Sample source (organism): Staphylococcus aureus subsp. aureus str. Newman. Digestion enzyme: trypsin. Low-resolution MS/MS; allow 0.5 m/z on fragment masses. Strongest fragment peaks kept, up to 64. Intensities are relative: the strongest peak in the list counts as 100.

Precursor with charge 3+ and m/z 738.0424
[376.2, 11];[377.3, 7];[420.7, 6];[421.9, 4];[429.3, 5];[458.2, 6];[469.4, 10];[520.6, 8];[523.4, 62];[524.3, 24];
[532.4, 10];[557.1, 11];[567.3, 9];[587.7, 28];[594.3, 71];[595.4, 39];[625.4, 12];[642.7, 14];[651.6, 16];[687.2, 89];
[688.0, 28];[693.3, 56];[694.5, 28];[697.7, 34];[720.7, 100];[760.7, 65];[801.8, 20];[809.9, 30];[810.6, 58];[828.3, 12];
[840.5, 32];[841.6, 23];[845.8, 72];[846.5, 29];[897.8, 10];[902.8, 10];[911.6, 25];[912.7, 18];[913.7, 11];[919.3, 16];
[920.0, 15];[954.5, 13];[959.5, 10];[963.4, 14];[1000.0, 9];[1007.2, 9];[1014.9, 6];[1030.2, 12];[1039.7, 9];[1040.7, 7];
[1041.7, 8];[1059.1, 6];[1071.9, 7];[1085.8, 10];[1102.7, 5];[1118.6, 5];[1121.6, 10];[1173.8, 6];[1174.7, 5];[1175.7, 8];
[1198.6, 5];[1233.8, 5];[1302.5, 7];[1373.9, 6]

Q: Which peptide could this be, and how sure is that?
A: FLASLNLDNNAQAFVAFSNR (confidence 0.99)

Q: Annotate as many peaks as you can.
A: 376.2 (y3), 520.6 (y9^2), 523.4 (y4), 524.3 (y4 M+1), 532.4 (b5), 587.7 (b11^2), 594.3 (y5), 651.6 (b12^2), 687.2 (b13^2), 693.3 (y6), 694.5 (y6 M+1), 760.7 (b14^2), 809.9 (b15^2), 840.5 (y7), 845.8 (b16^2), 897.8 (y16^2), 911.6 (y8), 912.7 (y8 M+1), 919.3 (b17^2), 1039.7 (y9), 1040.7 (y9 M+1), 1102.7 (b10), 1173.8 (b11), 1174.7 (b11 M+1)

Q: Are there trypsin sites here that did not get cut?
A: No missed cleavages.

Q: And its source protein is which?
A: Putative dipeptidase SAV1751 (SAV1751, Q7A2R1), residues 286 to 305.

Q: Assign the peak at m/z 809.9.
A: For m/z 809.9, the assignment is b15^2: the first 15 residues (FLASLNLDNNAQAFV), charge 2+.